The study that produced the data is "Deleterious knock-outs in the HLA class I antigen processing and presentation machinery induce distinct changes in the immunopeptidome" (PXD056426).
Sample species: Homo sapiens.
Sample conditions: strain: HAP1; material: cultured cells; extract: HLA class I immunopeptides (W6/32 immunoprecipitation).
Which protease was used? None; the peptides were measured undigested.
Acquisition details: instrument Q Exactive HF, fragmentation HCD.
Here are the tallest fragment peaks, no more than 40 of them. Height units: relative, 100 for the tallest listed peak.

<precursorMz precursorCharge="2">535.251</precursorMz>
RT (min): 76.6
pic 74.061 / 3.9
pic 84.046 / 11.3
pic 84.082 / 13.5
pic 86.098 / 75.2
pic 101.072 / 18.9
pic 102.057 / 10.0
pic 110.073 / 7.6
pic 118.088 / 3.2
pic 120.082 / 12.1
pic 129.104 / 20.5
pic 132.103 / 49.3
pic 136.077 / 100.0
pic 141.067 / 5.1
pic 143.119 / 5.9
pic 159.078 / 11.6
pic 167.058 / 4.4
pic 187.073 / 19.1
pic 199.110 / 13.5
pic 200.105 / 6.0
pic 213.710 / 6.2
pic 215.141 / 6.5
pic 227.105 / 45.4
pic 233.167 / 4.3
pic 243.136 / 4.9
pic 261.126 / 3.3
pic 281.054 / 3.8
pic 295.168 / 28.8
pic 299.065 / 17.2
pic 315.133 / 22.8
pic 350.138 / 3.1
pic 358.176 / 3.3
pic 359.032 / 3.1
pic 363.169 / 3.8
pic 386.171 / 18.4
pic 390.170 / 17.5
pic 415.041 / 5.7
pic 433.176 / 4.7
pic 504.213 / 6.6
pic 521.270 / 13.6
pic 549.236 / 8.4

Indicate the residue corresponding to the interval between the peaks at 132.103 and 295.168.
The gap amounts to 163.065; the matching residue is tyrosine (Y) at residue mass 163.063.

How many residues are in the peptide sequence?
9 amino acid residues.

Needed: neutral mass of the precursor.
1068.487 Da, calculated as (m/z − 1.00728) × 2.

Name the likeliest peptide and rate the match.
GEQAYPEYL (prob. 99%)

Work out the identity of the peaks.
84.046 is immonium E-H2O, 86.098 is immonium L/I, 101.072 is immonium Q, 102.057 is immonium E, 132.103 is y1, 136.077 is immonium Y, 159.078 is a2, 187.073 is b2, 199.110 is internal-PE-CO, 200.105 is internal-QA, 227.105 is internal-PE, 261.126 is internal-YP, 295.168 is y2, 315.133 is b3, 358.176 is a4, 363.169 is internal-QAY, 386.171 is b4, 390.170 is internal-YPE, 521.270 is y4, 549.236 is b5

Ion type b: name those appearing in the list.
b2, b3, b4 and b5.

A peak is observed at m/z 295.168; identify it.
m/z 295.168: y2, the last 2 residues (YL), charge 1+.

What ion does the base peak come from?
The m/z 136.077 peak is immonium Y, meaning the immonium ion of tyrosine.

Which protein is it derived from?
Poly [ADP-ribose] polymerase tankyrase-1 (TNKS, O95271), residues 1297 to 1305; the same sequence is also encoded elsewhere (other genes: 1).